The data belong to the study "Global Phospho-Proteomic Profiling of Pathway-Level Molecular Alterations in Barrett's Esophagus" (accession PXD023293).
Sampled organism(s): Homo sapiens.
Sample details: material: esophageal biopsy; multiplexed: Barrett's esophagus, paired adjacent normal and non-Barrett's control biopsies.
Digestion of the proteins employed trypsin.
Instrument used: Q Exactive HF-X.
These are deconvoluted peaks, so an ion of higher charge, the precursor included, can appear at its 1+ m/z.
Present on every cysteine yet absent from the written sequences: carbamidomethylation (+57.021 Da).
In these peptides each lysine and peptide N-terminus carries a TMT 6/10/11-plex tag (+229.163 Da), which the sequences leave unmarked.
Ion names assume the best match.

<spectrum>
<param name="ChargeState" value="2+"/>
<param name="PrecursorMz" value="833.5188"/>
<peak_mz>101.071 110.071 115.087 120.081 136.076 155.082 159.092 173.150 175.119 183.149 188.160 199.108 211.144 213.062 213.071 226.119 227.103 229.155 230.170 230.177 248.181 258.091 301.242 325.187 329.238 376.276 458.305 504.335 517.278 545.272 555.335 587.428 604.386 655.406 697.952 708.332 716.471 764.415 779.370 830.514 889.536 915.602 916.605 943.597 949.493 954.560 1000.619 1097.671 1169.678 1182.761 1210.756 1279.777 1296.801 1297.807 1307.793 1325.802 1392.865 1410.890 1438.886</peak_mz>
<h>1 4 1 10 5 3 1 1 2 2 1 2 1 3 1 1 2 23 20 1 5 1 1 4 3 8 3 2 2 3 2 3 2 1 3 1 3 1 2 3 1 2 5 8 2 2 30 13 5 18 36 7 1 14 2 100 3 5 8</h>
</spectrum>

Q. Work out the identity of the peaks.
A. y2 = 229.155, b1 = 587.428, b2 = 716.471, b4 = 830.514, b5 = 943.597, b6 = 1000.619, b7 = 1097.671, b8 = 1210.756, y2-18 = 211.144, a5 = 915.602, a8 = 1182.761, PLN internal = 325.187, tag ion = 230.170

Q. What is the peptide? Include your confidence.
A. KEGGLGPLNIPL
Probability correct: 99%
Could also be: none found

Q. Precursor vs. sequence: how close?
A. The error is 0.0 ppm relative to the theoretical m/z of 833.5188.

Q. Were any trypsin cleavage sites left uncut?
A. Yes, 1; the enzyme did not cut after K1.

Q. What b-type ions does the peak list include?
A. b1, b2, b4, b5, b6, b7 and b8.

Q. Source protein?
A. Peroxiredoxin-2 (PRDX2, P32119), residues 92 to 103.